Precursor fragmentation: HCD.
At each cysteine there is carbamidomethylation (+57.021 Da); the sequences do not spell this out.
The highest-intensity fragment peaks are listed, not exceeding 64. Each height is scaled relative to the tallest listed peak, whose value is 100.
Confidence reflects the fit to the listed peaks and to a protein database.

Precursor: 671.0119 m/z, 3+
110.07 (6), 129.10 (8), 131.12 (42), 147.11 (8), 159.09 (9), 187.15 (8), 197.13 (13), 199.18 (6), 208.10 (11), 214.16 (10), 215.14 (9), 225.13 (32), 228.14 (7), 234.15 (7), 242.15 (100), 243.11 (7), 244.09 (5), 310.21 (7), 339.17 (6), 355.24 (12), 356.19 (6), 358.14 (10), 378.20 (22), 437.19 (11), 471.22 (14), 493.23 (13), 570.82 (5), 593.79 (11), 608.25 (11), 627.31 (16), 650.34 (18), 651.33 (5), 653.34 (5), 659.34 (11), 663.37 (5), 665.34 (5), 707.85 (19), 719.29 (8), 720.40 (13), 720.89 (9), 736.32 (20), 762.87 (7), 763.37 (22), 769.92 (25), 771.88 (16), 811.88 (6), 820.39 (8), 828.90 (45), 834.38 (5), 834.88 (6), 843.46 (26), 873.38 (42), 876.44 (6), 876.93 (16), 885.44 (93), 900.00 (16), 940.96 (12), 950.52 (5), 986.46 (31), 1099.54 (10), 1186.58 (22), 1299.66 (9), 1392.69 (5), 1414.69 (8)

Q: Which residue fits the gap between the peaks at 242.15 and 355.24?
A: gap=113.09; residue=leucine or isoleucine (L/I); residue mass=113.08

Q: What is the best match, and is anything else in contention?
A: LQLNQDLSILHQDDGSSK
Chance of being right: 0.99

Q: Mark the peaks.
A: 147.11 y1; 234.15 y2; 378.20 y4; 493.23 y5; 608.25 y6; 736.32 y7; 873.38 y8; 437.19 y8^2; 986.46 y9; 1099.54 y10; 1186.58 y11; 593.79 y11^2; 1299.66 y12; 650.34 y12^2; 1414.69 y13; 707.85 y13^2; 771.88 y14^2; 828.90 y15^2; 885.44 y16^2; 242.15 b2; 355.24 b3; 129.10 y1-H2O; 719.29 y7-NH3; 762.87 y14-H2O^2; 763.37 y14-NH3^2; 820.39 y15-NH3^2; 876.44 y16-H2O^2; 876.93 y16-NH3^2; 940.96 y17-NH3^2; 225.13 b2-NH3; 214.16 a2; 665.34 precursor-NH3^3; 228.14 internal-LN; 243.11 internal-NQ; 244.09 internal-QD; 356.19 internal-QLN; 358.14 internal-NQD; 471.22 internal-LNQD; 110.07 imm. H

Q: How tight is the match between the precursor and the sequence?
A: Error +6.0 ppm vs. calculated m/z 671.0079.